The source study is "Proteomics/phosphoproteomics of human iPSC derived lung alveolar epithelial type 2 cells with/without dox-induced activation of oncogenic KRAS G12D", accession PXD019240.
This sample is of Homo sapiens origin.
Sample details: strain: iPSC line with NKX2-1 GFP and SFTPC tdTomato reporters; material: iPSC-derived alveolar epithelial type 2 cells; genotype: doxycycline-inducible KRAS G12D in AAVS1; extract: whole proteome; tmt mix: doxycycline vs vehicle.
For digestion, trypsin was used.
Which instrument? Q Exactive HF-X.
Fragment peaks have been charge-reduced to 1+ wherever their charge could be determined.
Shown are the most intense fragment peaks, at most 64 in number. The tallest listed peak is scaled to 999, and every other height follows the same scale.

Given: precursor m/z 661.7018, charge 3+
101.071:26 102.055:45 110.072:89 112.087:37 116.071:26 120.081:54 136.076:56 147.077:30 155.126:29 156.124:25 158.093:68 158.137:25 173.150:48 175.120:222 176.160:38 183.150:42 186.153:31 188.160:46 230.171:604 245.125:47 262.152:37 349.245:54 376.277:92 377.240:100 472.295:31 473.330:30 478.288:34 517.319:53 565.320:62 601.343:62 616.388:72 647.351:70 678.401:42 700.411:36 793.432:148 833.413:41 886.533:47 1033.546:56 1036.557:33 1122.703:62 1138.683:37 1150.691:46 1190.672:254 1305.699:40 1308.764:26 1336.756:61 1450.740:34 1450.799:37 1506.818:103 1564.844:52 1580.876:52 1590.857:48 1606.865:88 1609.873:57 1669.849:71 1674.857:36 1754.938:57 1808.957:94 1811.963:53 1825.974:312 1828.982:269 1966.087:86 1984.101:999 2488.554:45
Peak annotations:
y1 +R 175.12
y2 +S 262.15
y6 647.35
y8 +GE 833.41
y9 +K[+229.1629] 1190.67
y10 +D 1305.70
y13 +TSL 1606.87
b1 +[+229.1629]-F 377.24
b2 +T 478.29
b3 +S 565.32
b4 +L 678.40
b5 +D 793.43
b6 +K[+229.1629] 1150.69
b8 +GE 1336.76
b9 +N 1450.80
y1-NH3 158.09
y2-NH3 245.13
b11-H2O 1590.86
a1 349.25
a6 1122.70
a8 1308.76
imm E 102.06
imm R-NH3 112.09
imm F 120.08
intact tag 230.17
Sequence: [+229.1629]-FTSLDK[+229.1629]GENGTLSR
Confidence: 99%
Formula: C80[13C]8H145N21[15N]2O28 | Mass error: -0.1 ppm | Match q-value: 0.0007 | Species: Homo sapiens | Measured neutral mass: 1982.084 Da | Residues whose order the peaks leave open: G7-E8, G10-L12